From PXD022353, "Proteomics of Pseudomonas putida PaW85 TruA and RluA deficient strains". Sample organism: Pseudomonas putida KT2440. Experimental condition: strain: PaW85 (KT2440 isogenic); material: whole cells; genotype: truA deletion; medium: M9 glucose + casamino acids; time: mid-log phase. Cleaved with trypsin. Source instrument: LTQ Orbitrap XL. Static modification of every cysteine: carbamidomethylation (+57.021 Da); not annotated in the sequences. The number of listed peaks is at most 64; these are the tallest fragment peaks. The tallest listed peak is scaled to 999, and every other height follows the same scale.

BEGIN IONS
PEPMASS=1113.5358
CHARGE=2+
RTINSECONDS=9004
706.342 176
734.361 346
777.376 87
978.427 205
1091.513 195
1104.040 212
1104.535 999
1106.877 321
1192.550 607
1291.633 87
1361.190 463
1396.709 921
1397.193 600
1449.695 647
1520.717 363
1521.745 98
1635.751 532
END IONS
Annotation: [(706.342, "b6"), (734.361, "y7"), (777.376, "b7"), (978.427, "y9"), (1091.513, "y10"), (1104.535, "precursor-H2O^2"), (1192.550, "y11"), (1291.633, "y12"), (1449.695, "y14"), (1520.717, "y15"), (1635.751, "y16")]
Peptide call: LSFDKDAGTVTLEDNGIGMSR (confidence 90%)
Mods: none; Error: -2.9 ppm; Share of listed intensity explained: 62%; Bonds covered: 8 of 20; Species: Pseudomonas putida